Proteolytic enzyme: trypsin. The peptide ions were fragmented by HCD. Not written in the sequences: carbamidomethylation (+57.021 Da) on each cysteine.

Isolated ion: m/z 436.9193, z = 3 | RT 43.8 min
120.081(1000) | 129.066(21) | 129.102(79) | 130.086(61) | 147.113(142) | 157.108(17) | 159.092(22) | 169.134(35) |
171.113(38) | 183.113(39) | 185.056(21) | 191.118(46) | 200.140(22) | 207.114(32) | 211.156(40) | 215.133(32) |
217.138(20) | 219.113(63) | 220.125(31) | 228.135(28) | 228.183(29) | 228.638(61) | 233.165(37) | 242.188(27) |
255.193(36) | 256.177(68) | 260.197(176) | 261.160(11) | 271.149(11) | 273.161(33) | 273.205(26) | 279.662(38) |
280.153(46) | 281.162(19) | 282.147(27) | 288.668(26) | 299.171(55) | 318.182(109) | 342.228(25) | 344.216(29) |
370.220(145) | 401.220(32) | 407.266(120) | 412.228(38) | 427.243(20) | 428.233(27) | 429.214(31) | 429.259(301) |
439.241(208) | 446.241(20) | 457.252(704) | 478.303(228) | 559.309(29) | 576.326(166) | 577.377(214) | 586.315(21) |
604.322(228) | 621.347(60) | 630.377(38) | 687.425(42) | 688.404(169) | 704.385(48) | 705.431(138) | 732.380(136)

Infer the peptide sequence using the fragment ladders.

Taking the precursor at m/z 436.9193 with its charge of 3+, we get a neutral mass of 1307.736 Da.

y series, read from the C-terminus, starting from water plus a proton (19.018):
y1 147.113: +128.095 = K
y2 260.197: +113.084 = L/I
y3 407.266: +147.069 = F
y4 478.303: +71.037 = A
y5 577.377: +99.074 = V
y6 705.431: +128.054 = Q
Whole peptide (MH+) minus the last y ion: 603.31 = a stretch of undetermined residues

The b series goes from the N-terminus, and its starting value is a proton (1.007):
b2 256.177: +255.170 = a gap consistent with R + V
b3 370.220: +114.043 = N
b4 457.252: +87.032 = S
b5 604.322: +147.070 = F
b6 732.380: +128.058 = Q

Putting the steps together: <gap 255.170>NSFQVAFLK. This is not a full sequence. Each L may be isoleucine.

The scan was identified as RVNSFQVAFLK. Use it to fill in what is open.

RV weighs 255.170, for the gap of 255.170.
Whole peptide: calculated 1307.735 Da, measured 1307.736.

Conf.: confident
Fragment assignments:
  120.081 b2-NH3++
  129.102 y1-H2O
  130.086 y1-NH3
  147.113 y1
  171.113 internal-VA
  191.118 internal-AF-CO
  200.140 internal-QV-CO
  219.113 internal-AF
  220.125 b4-H2O++
  228.135 internal-QV
  228.183 a2
  233.165 internal-FL-CO
  242.188 y2-H2O
  256.177 b2
  260.197 y2
  261.160 internal-FL
  299.171 internal-QVA
  318.182 internal-VAF
  342.228 a3
  370.220 b3
  407.266 y3
  429.259 a4
  439.241 b4-H2O
  446.241 internal-FQVA
  457.252 b4
  478.303 y4
  576.326 a5
  577.377 y5
  586.315 b5-H2O
  604.322 b5
  688.404 y6-NH3
  704.385 a6
  705.431 y6
  732.380 b6